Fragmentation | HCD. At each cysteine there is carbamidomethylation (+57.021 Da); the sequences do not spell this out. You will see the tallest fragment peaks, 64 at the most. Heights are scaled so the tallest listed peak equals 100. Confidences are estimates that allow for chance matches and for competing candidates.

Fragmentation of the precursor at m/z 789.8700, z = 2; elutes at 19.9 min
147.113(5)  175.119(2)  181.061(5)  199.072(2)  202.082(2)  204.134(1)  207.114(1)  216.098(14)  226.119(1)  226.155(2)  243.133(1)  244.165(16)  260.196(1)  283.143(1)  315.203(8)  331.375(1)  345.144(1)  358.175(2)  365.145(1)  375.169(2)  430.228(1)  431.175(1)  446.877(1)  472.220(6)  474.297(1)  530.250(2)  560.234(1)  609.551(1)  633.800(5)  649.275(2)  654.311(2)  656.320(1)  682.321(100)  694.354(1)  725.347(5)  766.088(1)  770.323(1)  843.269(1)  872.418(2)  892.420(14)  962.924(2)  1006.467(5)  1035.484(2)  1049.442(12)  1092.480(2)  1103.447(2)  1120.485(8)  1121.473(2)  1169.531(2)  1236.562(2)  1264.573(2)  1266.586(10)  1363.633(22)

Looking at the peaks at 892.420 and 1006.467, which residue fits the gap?
The peaks are 114.047 apart, matching asparagine (N) with residue mass 114.043.

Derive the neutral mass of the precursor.
Take the m/z, subtract 1.00728, multiply what remains by 2, and you get 1577.725 Da.

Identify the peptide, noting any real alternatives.
SQPPYNPAYMDAPK (high)

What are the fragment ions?
y12^2 at 682.321, y12 at 1363.633, y2 at 244.165, y8 at 892.420, b2 at 216.098, y11 at 1266.586, y3 at 315.203, internal PPYN at 472.220, y1 at 147.113, y11^2 at 633.800, y9 at 1006.467, y10 at 1169.531, y2-H2O at 226.155, b2-NH3 at 199.072, internal PYN at 375.169, internal PPY at 358.175, y4 at 430.228, internal QP at 226.119

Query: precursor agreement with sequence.
From the calculated m/z, 789.8665, an error of +4.4 ppm follows.

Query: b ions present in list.
b2.